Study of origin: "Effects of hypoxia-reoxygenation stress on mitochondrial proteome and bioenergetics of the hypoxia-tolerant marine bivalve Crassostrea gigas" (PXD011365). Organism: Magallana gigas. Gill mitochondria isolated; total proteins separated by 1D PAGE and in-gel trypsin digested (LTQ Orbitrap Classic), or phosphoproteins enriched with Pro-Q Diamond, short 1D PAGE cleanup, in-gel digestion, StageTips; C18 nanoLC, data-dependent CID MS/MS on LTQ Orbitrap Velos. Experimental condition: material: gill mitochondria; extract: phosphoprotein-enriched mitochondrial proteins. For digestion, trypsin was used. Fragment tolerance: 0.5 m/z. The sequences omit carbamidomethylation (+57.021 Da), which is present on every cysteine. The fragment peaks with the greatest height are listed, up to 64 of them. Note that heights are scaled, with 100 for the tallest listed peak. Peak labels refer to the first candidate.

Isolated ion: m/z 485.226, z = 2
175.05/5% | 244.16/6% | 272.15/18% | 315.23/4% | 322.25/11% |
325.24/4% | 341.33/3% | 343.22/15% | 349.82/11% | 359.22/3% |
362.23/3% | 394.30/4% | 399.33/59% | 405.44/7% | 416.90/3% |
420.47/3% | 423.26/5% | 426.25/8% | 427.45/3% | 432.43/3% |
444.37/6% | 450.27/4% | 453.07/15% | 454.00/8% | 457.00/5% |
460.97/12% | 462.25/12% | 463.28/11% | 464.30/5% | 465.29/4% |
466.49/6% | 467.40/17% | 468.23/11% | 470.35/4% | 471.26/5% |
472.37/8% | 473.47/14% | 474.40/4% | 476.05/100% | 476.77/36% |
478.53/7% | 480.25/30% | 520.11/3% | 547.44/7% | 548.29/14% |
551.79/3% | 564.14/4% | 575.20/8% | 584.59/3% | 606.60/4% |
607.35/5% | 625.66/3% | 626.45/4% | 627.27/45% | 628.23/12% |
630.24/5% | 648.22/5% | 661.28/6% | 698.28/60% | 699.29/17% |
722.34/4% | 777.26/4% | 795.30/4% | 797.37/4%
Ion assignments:
  175.05 y1 +R
  322.25 y2 +F
  423.26 y3 +T
  480.25 y4 +G
  627.27 y5 +M(+15.99)
  698.28 y6 +A
  349.82 y6++
  797.37 y7 +V
  399.33 y7++
  272.15 b3 +GDV
  343.22 b4 +A
  648.22 b7 +M(+15.99)GT
  795.30 b8 +F
  325.24 b4-H2O
  630.24 b7-H2O
  777.26 b8-H2O
  244.16 a3
  462.25 y4-H2O or a5
  476.05 parent-H2O++
  628.23 y5 13C
  699.29 y6 13C
Leading candidate: GDVAM(+15.99)GTFR (confidence 0.99)
PTMs: oxidation on M5; Monoisotopic mass: 968.4386 Da; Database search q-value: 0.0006; Order not shown by the fragments: G1-D2